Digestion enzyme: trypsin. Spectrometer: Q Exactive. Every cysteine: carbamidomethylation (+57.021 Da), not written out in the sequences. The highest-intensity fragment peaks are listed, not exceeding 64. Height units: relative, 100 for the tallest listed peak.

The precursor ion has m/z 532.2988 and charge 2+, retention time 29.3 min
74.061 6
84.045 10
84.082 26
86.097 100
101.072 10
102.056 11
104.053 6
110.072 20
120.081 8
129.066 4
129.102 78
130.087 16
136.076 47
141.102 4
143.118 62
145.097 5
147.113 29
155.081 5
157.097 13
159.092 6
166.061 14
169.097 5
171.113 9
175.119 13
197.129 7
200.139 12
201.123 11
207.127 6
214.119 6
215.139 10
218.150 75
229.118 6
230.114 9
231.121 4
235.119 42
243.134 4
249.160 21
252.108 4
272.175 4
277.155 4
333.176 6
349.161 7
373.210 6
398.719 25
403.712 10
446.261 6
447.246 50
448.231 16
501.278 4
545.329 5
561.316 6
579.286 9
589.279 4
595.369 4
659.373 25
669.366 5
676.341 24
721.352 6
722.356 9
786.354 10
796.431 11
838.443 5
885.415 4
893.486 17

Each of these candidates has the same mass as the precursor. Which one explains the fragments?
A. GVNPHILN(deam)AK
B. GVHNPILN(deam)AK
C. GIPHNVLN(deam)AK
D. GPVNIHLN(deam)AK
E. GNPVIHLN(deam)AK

Choose C, GIPHNVLN(deam)AK. b and y ions matched to peaks: 5 for A, 5 for B, 11 for C, 5 for D and 4 for E.

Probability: 99%
Annotated peaks:
84.082	imm(K-NH3)
86.097	imm(L/I)
110.072	imm(H)
129.102	y1-H2O
130.087	y1-NH3
143.118	a2
147.113	y1
171.113	b2
200.139	y2-H2O
201.123	y2-NH3
214.119	int. NV
218.150	y2
229.118	int. LN(deam)
235.119	int. PH
252.108	int. HN
333.176	y3
349.161	int. PHN
398.719	y7++
446.261	y4
447.246	y8++
448.231	int. PHNV
545.329	y5
561.316	int. PHNVL
659.373	y6
676.341	int. PHNVLN(deam)
796.431	y7
893.486	y8